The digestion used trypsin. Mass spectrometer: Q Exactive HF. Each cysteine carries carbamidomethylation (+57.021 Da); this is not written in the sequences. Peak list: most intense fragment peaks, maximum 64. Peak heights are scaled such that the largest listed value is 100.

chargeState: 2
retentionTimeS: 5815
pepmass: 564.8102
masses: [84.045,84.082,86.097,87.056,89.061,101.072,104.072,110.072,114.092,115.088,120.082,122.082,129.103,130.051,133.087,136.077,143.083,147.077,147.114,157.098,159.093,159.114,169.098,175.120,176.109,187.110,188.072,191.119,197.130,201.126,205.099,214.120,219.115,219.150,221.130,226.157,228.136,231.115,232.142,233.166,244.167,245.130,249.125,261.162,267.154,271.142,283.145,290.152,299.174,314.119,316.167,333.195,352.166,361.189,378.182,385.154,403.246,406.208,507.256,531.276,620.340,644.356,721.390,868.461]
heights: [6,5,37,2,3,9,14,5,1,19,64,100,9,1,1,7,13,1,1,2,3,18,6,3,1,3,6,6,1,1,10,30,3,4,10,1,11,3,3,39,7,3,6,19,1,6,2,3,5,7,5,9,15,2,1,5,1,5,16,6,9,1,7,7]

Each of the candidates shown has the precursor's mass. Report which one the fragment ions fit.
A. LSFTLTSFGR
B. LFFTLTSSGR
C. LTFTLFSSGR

Choose B, LFFTLTSSGR. Ion matches (b and y): 3 for A, 8 for B and 3 for C.

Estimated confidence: very strong, 99%
Peak annotations:
mz,ion
86.10,imm L/I
120.08,imm F
175.12,y1
232.14,y2
233.17,a2
261.16,b2
406.21,y4
507.26,y5
620.34,y6
721.39,y7
868.46,y8